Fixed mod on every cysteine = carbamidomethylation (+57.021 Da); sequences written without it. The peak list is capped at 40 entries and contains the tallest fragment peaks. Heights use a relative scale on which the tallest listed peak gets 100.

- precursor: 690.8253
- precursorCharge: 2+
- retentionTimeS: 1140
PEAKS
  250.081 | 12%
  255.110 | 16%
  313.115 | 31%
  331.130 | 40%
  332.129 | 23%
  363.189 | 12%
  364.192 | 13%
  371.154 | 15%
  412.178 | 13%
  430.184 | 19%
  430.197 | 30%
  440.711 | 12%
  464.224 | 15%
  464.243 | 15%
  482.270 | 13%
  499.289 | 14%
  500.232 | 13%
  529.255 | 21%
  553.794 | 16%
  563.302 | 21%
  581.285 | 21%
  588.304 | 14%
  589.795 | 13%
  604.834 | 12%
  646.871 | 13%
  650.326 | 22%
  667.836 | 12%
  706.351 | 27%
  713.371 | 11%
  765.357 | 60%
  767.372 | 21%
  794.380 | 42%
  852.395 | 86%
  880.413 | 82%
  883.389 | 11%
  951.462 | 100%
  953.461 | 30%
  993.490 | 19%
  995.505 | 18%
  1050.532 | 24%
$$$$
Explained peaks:
313.115: b3-H2O+
331.130: b3+
363.189: y3+
412.178: b4-H2O+
430.197: b4+
464.243: y4+
529.255: b5+
563.302: y5+
581.285: y11-NH3++
589.795: y11++
765.357: y7+
852.395: y8+
951.462: y9+
1050.532: y10+
Likeliest peptide: DSQVVSSDVTSEK
Certainty: confident, 99%
Modified residues: none
Formula: C55H93N15O26
Mass error: -4.0 ppm
Cleavages seen: 8 of 12
Protein match: Uncharacterized protein (SAMN05444388_11161, A0A1M5TBR5)
Residues: 107-119
Taxon: Flavobacterium johnsoniae
Measured neutral mass: 1379.636 Da
Likely co-fragmented peptide: NGTLISSGTGQTSR/2 at m/z 689.85, with b5+ 499.289, y7+ 706.351, y9+ 880.413, y10+ 993.490

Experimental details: The sample analysed here came from Flavobacterium johnsoniae. The sample: medium: CYE medium. Digestion: trypsin. Instrument of acquisition: timsTOF Pro.